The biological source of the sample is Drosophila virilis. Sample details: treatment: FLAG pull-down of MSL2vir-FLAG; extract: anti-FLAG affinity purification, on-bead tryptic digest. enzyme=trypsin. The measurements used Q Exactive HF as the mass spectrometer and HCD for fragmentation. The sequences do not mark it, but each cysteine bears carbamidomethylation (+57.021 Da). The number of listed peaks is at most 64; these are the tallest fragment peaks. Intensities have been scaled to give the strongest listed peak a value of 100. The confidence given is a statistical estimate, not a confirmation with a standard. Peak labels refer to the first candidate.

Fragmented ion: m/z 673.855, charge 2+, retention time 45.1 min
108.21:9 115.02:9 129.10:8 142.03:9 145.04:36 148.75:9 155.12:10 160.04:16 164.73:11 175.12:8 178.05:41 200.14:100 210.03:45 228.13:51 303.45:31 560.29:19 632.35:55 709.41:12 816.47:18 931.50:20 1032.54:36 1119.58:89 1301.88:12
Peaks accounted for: 175.12 -> y1 | 632.35 -> y6 | 816.47 -> y8 | 931.50 -> y9 | 1032.54 -> y10 | 1119.58 -> y11 | 560.29 -> y11^2+ | 228.13 -> b2 | 200.14 -> a2
Suggested sequence: NLSTDALGNTKGR
P(correct): 99%
PTMs: none
Monoisotopic mass: 1345.6950 Da
Intensity explained: 61%
Cleavages seen: 6 of 12
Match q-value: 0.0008
Source protein: Ribosome production factor 2 homolog (Dvir\GJ22542, B4M0W7)
Organism: Drosophila virilis